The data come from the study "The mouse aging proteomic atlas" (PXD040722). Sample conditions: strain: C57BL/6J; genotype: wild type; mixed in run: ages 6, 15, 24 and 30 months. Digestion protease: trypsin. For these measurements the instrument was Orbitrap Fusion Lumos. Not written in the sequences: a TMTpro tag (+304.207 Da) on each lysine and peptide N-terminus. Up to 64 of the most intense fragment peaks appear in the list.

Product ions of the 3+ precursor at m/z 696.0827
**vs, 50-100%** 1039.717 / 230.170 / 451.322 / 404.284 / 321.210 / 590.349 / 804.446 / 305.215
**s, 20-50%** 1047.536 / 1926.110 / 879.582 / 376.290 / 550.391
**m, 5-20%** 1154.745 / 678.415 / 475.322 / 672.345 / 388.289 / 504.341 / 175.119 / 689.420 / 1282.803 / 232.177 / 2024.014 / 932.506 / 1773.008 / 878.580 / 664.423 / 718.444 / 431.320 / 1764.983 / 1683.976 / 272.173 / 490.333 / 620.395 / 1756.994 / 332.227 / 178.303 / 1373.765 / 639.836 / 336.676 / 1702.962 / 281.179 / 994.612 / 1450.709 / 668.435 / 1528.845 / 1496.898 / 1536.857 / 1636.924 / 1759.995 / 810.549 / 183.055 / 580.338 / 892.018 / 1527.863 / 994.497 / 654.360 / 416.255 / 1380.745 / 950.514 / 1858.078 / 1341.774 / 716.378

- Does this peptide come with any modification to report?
  None to report.

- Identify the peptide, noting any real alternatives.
  VADVDQDGKVK (confidence 0.99)

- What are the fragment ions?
  m/z 1039.717: y4
m/z 451.322: y1
m/z 404.284: b1
m/z 590.349: b3
m/z 804.446: b5
m/z 305.215: cleaved tag
m/z 1047.536: b7
m/z 376.290: a1
m/z 550.391: y2
m/z 1154.745: y5
m/z 475.322: b2
m/z 689.420: b4
m/z 1282.803: y6
m/z 932.506: b6
m/z 490.333: internal GK
m/z 1496.898: y8
m/z 1536.857: b9